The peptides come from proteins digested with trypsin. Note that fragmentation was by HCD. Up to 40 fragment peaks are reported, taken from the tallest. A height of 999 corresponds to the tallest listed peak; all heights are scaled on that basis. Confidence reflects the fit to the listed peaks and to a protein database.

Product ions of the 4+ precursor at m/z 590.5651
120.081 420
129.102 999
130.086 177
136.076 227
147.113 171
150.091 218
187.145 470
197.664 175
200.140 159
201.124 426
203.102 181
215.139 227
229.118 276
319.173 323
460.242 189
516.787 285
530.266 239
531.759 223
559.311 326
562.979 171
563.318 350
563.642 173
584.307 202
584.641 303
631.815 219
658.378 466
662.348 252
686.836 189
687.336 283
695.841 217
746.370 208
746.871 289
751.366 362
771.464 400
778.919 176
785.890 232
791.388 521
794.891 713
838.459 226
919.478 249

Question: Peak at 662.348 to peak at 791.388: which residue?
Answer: The gap equals 129.040 and corresponds to glutamate (E), which has a residue mass of 129.043.

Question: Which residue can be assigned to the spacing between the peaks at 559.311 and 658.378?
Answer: The gap equals 99.067 and corresponds to valine (V), which has a residue mass of 99.068.

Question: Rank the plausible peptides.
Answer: TTEKVVLPTQDDIKEETIGSR
Assignment confidence: very strong
Not ruled out: none close

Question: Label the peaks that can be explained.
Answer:
  187.145 internal TI-28
  201.124 internal DI-28
  203.102 b2
  215.139 internal TI
  229.118 internal DI
  319.173 y3
  460.242 b4
  516.787 y9^2
  530.266 y14^3
  559.311 b5
  631.815 y11^2
  658.378 b6
  662.348 y6
  686.836 y12-18^2
  687.336 y12-17^2
  695.841 y12^2
  746.370 y13^2
  746.871 y13^2 M+1
  771.464 b7
  785.890 y14-18^2
  791.388 y7
  794.891 y14^2
  919.478 y8

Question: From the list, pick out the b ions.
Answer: b2, b4, b5, b6 and b7.

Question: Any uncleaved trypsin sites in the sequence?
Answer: Missed cleavages: 2; C-terminal to K4 and K14.